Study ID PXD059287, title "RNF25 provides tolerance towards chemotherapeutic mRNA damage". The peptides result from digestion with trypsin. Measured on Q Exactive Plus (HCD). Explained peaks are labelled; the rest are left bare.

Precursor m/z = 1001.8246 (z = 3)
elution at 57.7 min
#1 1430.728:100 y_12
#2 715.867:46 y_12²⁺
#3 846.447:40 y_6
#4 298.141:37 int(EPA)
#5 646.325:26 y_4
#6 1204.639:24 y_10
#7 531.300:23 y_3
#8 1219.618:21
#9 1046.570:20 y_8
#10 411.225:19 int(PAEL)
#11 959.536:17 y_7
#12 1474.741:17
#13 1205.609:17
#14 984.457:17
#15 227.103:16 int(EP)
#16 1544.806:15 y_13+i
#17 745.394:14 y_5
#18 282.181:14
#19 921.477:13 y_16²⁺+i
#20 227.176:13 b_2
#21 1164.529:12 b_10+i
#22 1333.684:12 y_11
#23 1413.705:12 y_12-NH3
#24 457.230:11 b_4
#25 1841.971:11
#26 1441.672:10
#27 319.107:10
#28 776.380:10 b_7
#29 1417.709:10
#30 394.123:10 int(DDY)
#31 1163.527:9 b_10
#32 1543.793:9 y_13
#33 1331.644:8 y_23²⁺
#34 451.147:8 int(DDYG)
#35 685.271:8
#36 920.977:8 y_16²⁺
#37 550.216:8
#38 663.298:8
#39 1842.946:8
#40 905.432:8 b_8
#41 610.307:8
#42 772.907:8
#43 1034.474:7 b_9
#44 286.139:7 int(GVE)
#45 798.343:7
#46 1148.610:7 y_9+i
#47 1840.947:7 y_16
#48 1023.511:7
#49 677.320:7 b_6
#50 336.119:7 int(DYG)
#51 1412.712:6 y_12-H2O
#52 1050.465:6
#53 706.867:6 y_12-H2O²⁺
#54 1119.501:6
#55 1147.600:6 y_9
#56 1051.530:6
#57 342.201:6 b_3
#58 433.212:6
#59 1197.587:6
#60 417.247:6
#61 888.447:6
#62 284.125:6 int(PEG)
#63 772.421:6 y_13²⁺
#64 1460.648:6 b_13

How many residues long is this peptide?
Peptide length = 26 residues.

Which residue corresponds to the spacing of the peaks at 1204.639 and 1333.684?
The residue mass of glutamate (E) is 129.043, which matches the gap of 129.045.

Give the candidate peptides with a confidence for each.
LIDDYGVEEEPAELPEGTSLTVDNK(+114.04)R (confidence 99%)

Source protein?
Transcriptional activator protein Pur-alpha (PURA, Q00577), residues 205 to 230.

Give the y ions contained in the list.
y3, y4, y5, y6, y7, y8, y9, y10, y11, y12, y13, y16 and y23.

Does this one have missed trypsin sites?
Count: 0.

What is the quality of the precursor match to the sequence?
Calculated m/z: 1001.8192; error: +5.4 ppm.